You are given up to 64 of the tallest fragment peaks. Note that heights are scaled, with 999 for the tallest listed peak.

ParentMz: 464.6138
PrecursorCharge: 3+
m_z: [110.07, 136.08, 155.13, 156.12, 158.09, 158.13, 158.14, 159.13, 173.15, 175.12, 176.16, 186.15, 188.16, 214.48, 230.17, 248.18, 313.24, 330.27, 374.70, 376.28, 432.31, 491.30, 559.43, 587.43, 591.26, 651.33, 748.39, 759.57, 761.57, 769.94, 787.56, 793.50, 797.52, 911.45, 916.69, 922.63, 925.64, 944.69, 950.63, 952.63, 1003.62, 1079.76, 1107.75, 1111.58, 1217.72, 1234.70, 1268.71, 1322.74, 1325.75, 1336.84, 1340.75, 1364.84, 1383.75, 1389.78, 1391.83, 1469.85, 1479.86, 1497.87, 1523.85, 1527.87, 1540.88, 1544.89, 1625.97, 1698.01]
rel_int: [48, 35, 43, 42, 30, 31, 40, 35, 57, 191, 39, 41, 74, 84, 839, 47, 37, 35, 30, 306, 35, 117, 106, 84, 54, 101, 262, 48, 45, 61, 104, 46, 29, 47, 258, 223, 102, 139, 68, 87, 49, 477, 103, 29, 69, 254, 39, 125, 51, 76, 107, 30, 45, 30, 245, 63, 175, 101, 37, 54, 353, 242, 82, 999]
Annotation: whole tag (230.17), p (1391.83), y1 (175.12), b7 (1217.72), b5 (1003.62), y1-NH3 (158.09)
Peptide call: (tmt)-EK(tmt)LSSVDR
Est. probability: 50%
Observed mass: 1390.820 Da

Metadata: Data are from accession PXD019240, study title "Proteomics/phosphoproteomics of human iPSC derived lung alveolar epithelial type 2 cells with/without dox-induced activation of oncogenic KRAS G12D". Derived from Homo sapiens. The sample: strain: iPSC line with NKX2-1 GFP and SFTPC tdTomato reporters; material: iPSC-derived alveolar epithelial type 2 cells; genotype: doxycycline-inducible KRAS G12D in AAVS1; extract: whole proteome; tmt mix: doxycycline vs vehicle. Peptides were produced with trypsin as the protease. The instrument in this experiment was Q Exactive HF-X. Note that fragments of known charge are reported as if singly charged.